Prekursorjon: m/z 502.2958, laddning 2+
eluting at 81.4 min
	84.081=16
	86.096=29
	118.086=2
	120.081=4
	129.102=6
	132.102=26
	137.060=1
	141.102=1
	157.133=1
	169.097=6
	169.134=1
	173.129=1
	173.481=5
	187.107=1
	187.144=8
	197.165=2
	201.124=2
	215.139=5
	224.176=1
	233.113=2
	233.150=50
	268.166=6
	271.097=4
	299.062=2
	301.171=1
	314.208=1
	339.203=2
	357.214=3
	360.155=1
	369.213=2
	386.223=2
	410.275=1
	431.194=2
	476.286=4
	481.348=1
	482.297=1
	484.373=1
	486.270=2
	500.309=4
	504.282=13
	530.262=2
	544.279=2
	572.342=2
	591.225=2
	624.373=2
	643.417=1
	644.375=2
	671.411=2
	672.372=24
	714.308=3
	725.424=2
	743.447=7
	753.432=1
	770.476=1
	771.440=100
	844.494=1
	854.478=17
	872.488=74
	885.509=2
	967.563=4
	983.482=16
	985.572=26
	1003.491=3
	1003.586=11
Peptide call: KLDFPAVTI
Match probability: 99%
Modified residues: none; Calculated mass: 1002.5750 Da; Precursor error: +2.1 ppm; Share of listed intensity explained: 80%; Bonds covered: 6 of 8; Species: Homo sapiens; Observed mass: 1002.577 Da
Fragment matches: 771.440 [b(7)], 872.488 [b(8)], 233.150 [y(2)], 86.096 [immonium L/I], 132.102 [y(1)], 672.372 [b(6)], 854.478 [b(8)-H2O], 84.081 [immonium K-NH3], 504.282 [b(4)], 1003.586 [precursor], 743.447 [a(7)], 268.166 [PAV internal], 169.097 [PA internal], 215.139 [y(2)-H2O], 500.309 [y(5)], 120.081 [immonium F], 476.286 [a(4)], 357.214 [b(3)], 431.194 [DFPA internal], 386.223 [b(7)++], 339.203 [b(3)-H2O], 644.375 [a(6)], 201.124 [VT internal], 369.213 [PAVT internal], 486.270 [b(4)-H2O], 141.102 [PA-CO internal], 173.129 [VT-CO internal], 482.297 [y(5)-H2O], 844.494 [a(8)], 301.171 [b(5)++], 314.208 [y(3)-H2O], 360.155 [DFP internal], 753.432 [b(7)-H2O], 224.176 [b(2)-H2O]

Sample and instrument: Sample source (organism): Homo sapiens. HLA-I complexes from SK-N-MC/HLA-A*02:01 cells were immunoprecipitated (bb7.2 then w6/32) and acid-eluted. Peptides were fractionated on monolithic C18 RP-HPLC into pools, then analysed label-free on an Orbitrap Fusion. Experimental condition: run type: fraction series; strain: SK-N-MC expressing HLA-A*02:01; material: cells; health: Ewing sarcoma; treatment: untreated; extract: HLA class I peptides (bb7.2 immunoprecipitation); fraction: 10. The peptides were not produced by a protease digestion step. Instrument used: Orbitrap Fusion.